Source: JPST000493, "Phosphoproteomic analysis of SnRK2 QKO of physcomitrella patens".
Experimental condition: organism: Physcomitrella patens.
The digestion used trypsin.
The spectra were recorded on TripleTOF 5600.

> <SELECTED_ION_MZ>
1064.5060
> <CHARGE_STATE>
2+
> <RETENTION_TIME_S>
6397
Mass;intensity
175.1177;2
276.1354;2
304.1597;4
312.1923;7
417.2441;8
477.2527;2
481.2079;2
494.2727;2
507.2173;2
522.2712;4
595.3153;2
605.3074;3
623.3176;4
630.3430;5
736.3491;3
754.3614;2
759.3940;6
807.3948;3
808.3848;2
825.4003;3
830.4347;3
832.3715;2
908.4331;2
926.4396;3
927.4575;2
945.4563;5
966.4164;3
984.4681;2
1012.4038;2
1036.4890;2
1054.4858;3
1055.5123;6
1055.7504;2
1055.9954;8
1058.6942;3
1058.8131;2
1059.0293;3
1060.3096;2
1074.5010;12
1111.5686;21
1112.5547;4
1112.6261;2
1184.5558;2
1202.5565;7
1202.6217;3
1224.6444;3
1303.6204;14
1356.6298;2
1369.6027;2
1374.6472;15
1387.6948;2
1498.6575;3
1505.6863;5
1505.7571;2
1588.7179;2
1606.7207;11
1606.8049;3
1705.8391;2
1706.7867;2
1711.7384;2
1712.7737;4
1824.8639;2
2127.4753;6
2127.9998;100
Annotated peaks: y1 = 175.12 | y2 = 304.16 | y3 = 417.24 | y6 = 759.39 | y7 = 830.43 | y8 = 945.46 | y9 = 1074.50 | y10 = 1202.56 | y11 = 1303.62 | y12 = 1374.65 | y13 = 1505.69 | y14 = 1606.72 | y15 = 1705.84 | b3 = 276.14 | b5 = 522.27 | b6 = 623.32 | b7 = 754.36 | b8 = 825.40 | b9 = 926.44 | b10 = 1054.49 | b13 = 1369.60 | b14 = 1498.66 | b16 = 1711.74 | b17 = 1824.86 | y8-H2O = 927.46 | y10-H2O = 1184.56 | y12-H2O = 1356.63 | y14-H2O = 1588.72 | b6-H2O = 605.31 | b7-H2O = 736.35 | b8-H2O = 807.39 | b9-H2O = 908.43 | b10-H2O = 1036.49 | a5 = 494.27 | p-H2O++ = 1055.51 | p-NH3++ = 1056.00 | p = 2128.00
Likeliest peptide: GFAFVTMATQEDAENVIER
Posterior probability: 99%
Theoretical neutral mass: 2126.9943 Da; Precursor error: +1.5 ppm; Backbone bonds with an ion: 15 of 18; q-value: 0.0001; Observed mass: 2126.997 Da; Residues the ladder does not order: G1-A3, N15-V16